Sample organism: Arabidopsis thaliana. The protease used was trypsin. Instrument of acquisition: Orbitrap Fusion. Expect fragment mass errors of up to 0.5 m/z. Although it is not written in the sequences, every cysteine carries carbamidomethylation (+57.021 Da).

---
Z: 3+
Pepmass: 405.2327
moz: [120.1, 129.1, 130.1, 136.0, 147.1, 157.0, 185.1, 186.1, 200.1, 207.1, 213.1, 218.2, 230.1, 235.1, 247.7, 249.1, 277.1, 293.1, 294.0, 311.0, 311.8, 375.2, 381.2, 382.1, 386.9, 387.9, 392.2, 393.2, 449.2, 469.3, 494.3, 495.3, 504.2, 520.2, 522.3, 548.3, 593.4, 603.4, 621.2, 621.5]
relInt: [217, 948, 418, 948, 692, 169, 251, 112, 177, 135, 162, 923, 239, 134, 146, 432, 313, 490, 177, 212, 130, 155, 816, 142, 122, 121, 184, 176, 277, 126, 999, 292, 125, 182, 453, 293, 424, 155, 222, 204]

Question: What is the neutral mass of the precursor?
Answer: Applying (m/z − 1.00728) × 3 yields 1212.676 Da.

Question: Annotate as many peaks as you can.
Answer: 147.1 -> y1, 218.2 -> y2, 381.2 -> y3, 494.3 -> y4, 247.7 -> y4²⁺, 593.4 -> y5, 230.1 -> b2, 522.3 -> b4, 129.1 -> y1-H2O, 213.1 -> b2-NH3, 375.2 -> b3-H2O, 504.2 -> b4-H2O, 136.0 -> Y immonium, 382.1 -> y3 isotope, 495.3 -> y4 isotope

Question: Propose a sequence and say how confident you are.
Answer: TKYEVVLYAK
Conf.: very high, 99%